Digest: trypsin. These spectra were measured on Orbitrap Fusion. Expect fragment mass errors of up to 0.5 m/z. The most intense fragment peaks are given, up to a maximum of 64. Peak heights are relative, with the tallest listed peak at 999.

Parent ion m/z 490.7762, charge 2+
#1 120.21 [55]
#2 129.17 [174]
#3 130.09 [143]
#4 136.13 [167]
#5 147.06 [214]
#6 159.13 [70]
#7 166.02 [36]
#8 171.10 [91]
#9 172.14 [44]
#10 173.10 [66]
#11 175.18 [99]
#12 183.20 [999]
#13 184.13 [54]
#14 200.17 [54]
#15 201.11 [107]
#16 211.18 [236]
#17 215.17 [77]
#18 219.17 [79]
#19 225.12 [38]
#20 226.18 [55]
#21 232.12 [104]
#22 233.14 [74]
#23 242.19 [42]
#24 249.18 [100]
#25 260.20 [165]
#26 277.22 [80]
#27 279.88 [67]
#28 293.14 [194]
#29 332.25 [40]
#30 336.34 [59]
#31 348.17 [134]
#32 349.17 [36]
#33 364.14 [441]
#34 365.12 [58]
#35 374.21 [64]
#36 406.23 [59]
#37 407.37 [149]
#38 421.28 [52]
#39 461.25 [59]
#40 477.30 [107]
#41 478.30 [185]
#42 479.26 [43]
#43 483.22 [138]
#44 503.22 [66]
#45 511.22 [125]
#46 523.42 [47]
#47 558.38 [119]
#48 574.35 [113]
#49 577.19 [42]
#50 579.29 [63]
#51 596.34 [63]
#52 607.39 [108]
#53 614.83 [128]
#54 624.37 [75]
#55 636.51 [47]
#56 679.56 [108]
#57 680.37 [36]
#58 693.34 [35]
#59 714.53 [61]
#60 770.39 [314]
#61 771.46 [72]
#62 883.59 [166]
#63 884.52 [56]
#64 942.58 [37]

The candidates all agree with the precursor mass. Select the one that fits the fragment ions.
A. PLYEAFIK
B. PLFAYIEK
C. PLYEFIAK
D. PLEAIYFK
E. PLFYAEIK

The answer is A. Matched fragment ions of the b and y series: 11 for A, 4 for B, 8 for C, 4 for D and 5 for E.

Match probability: 99%
Annotated peaks: 147.06 [y1]; 260.20 [y2]; 407.37 [y3]; 478.30 [y4]; 607.39 [y5]; 770.39 [y6]; 883.59 [y7]; 211.18 [b2]; 374.21 [b3]; 503.22 [b4]; 574.35 [b5]; 129.17 [y1-H2O]; 242.19 [y2-H2O]; 461.25 [y4-NH3]; 183.20 [a2]; 120.21 [F immonium]; 136.13 [Y immonium]; 479.26 [y4 13C]; 771.46 [y6 13C]; 884.52 [y7 13C]